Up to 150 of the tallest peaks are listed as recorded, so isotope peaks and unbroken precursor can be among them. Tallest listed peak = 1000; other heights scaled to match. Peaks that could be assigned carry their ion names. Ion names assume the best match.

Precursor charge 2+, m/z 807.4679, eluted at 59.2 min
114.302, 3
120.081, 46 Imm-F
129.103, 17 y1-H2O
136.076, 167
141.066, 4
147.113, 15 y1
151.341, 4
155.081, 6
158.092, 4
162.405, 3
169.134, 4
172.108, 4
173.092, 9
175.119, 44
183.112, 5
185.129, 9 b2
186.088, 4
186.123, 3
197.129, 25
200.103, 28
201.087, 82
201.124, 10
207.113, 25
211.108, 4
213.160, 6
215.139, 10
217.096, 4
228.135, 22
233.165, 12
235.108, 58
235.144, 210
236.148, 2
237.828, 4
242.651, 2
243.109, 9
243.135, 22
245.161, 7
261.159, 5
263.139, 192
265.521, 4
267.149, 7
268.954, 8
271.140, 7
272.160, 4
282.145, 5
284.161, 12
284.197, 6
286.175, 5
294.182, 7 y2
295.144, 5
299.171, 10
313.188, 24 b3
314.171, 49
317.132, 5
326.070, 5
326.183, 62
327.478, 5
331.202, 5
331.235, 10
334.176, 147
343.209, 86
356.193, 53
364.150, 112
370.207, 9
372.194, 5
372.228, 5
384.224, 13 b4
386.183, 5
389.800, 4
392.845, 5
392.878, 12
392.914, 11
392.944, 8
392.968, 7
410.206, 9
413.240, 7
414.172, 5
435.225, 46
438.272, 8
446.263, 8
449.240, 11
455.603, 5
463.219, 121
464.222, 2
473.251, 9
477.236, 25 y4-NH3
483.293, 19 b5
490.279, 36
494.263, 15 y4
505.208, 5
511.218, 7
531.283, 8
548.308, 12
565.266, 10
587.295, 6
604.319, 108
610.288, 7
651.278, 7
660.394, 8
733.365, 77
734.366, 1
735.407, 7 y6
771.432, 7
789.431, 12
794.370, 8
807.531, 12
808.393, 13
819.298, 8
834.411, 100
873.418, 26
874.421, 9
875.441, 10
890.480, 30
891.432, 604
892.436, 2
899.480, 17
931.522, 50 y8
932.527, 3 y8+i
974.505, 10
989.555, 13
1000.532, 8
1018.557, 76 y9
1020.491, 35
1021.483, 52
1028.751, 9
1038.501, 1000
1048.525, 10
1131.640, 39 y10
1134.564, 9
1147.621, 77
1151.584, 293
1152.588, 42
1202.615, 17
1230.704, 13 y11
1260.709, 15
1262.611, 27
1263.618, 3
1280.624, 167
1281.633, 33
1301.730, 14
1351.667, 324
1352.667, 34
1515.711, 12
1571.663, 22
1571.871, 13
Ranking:
1. IAQAVISPVIQAEFK - 0.90
Mods: none | Formula: C75H124N18O21 | Monoisotopic mass: 1612.9188 Da | Bonds covered: 10 of 14
Apparently also in the isolation window: VYAEIFGTENFPAR (2+), giving 175.119 (y1), 263.139 (b2), 334.176 (b3), 343.209 (y3), 463.219 (b4), 490.279 (y4), 604.319 (y5), 733.365 (y6), 834.411 (y7), 891.432 (y8), 1038.501 (y9), 1151.584 (y10), 1280.624 (y11), 1351.667 (y12)

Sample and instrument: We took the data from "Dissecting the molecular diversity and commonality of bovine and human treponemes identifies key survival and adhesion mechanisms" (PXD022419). Recorded for this sample: organism: Treponema phagedenis; material: cell pellet. Digestion of the proteins employed trypsin. The spectra were recorded on Q Exactive.